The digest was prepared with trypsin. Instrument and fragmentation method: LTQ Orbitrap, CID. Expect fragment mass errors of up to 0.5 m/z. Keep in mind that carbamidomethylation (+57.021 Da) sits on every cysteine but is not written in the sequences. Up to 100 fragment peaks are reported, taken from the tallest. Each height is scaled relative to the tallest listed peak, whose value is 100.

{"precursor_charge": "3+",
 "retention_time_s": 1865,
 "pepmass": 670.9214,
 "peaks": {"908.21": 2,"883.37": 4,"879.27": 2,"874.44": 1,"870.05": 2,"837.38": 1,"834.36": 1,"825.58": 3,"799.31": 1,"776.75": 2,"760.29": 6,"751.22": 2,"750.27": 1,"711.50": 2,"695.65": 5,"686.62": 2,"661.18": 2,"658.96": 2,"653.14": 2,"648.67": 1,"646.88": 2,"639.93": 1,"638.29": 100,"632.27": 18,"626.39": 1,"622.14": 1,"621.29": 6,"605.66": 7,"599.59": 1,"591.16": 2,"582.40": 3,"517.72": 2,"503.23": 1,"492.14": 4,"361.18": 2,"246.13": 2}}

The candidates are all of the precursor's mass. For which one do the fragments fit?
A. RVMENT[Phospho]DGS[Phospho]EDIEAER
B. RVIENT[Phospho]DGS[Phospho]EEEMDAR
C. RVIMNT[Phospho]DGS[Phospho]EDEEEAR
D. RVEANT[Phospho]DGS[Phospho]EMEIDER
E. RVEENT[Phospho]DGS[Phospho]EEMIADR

Result: B, RVIENT[Phospho]DGS[Phospho]EEEMDAR.

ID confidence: 99%
Marked peaks:
y3+	361.18
y4+	492.14
b10-H3PO4++	582.40
y5+	621.29
y5+ isotope	622.14
precursor-H3PO4+++	638.29
b11-H3PO4++	646.88
b11++	695.65
b12-H3PO4++	711.50
b12++	760.29
b14++	883.37